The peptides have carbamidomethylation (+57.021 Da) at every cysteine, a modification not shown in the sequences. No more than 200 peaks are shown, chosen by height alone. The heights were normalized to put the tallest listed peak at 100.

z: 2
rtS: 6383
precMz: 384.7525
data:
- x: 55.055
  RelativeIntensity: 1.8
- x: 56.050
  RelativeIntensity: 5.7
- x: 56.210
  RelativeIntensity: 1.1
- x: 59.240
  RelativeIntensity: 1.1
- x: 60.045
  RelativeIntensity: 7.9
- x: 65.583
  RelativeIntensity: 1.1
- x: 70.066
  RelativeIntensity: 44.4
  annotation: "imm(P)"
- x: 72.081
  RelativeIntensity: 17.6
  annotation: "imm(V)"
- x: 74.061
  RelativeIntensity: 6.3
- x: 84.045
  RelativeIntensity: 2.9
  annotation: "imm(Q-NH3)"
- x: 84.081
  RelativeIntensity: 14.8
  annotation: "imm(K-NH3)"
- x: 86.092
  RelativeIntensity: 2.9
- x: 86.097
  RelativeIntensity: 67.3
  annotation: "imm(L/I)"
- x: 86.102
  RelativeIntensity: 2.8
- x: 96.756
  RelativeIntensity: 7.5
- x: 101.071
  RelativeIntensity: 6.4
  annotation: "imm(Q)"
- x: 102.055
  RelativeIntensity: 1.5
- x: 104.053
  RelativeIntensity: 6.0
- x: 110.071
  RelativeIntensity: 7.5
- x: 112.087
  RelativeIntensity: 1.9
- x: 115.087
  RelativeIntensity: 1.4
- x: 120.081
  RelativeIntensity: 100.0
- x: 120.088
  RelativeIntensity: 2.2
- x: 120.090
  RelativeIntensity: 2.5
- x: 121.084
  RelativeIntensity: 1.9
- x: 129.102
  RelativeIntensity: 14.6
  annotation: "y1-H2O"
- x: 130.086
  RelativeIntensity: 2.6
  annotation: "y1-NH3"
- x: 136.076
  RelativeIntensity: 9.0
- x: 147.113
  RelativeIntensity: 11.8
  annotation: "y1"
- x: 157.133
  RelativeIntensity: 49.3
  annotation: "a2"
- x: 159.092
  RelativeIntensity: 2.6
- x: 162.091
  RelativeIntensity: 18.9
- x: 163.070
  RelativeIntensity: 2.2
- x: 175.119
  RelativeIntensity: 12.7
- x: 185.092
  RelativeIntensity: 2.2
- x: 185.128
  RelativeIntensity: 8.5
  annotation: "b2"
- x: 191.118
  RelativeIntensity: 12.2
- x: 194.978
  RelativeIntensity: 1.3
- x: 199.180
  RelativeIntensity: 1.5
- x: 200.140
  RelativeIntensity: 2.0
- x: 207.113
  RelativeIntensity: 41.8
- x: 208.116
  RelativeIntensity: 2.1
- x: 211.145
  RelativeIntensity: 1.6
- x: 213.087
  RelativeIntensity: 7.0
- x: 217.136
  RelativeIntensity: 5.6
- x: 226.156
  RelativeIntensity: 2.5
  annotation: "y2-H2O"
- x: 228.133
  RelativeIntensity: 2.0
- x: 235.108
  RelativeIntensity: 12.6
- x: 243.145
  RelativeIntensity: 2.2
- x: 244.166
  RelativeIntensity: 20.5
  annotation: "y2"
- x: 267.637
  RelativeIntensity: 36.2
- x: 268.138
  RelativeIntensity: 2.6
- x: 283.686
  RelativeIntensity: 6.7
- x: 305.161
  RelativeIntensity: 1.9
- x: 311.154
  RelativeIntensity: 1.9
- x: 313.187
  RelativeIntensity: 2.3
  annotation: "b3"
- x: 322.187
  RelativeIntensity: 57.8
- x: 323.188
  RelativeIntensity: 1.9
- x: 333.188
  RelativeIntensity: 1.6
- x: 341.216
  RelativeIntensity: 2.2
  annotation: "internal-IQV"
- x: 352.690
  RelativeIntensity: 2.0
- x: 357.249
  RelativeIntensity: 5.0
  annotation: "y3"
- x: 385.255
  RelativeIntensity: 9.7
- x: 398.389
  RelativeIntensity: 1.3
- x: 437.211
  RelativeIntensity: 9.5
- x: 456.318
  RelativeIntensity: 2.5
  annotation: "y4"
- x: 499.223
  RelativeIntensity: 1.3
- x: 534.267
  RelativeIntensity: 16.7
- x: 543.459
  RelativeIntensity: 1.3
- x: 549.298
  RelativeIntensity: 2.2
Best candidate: AIQVLPK (prob. 0.95)
Molecular formula: C36H65N9O9; Monoisotopic mass: 767.4905 Da; Precursor mass error: -0.1 ppm; Matched intensity: 38%; Backbone bonds with an ion: 5 of 6; Observed mass: 767.490 Da; Order taken from the database: A1-I2

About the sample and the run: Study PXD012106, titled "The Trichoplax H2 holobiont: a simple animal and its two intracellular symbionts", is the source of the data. Species sampled: Trichoplax sp. H2. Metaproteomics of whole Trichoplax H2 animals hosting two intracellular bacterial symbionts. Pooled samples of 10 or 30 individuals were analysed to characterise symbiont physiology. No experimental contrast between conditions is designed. Experimental condition: material: whole animals. enzyme=trypsin. For these measurements the instrument was Q Exactive and fragmentation was done by HCD.